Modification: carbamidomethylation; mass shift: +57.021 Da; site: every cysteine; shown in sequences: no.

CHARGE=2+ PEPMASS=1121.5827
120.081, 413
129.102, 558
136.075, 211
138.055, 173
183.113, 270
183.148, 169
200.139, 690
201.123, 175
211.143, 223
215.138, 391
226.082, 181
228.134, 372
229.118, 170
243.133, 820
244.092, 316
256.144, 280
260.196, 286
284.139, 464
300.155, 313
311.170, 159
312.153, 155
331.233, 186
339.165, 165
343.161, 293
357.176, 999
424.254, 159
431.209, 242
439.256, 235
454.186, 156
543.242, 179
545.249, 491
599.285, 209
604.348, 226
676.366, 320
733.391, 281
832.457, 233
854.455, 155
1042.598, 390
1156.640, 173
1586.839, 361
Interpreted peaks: y2 +KL at 260.196, y3 +A at 331.233, y5 +CI at 604.348, y6 +E at 733.391, y7 +V at 832.457, y9 +PI at 1042.598, y10 +N at 1156.640, y13 +PWF at 1586.839, b2 +IE at 243.133, b3 +N at 357.176, b3-H2O at 339.165, a2 at 215.138, int. PI-CO at 183.148, int. AK at 200.139, int. ID-CO at 201.123, int. PI at 211.143, int. EN-H2O at 226.082, int. NI at 228.134, int. ID at 229.118, int. EN at 244.092, int. PW-CO at 256.144, int. PW at 284.139, int. IDA at 300.155, int. NID at 343.161, int. NPIV at 424.254, int. PWF at 431.209, int. PIVE at 439.256, int. PWFN at 545.249, int. PIVEC at 599.285, immonium F at 120.081
First choice: IENIDAPWFNPIVECIAKL [0.99]
Calculated mass: 2241.1504 Da | Error: +0.2 ppm | Backbone bonds with an ion: 10 of 18 | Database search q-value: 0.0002 | Species: Treponema denticola | Neutral mass: 2241.151 Da | Order not fixed by the main ion series: I1-E2, I4-A6, P7-F9, P11-I12, C15-I16, K18-L19

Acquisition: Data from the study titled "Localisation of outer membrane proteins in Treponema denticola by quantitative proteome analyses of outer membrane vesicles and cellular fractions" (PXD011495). In terms of species, the sample is from Treponema denticola ATCC 35405. The proteins were cleaved with trypsin. The data come from Q Exactive.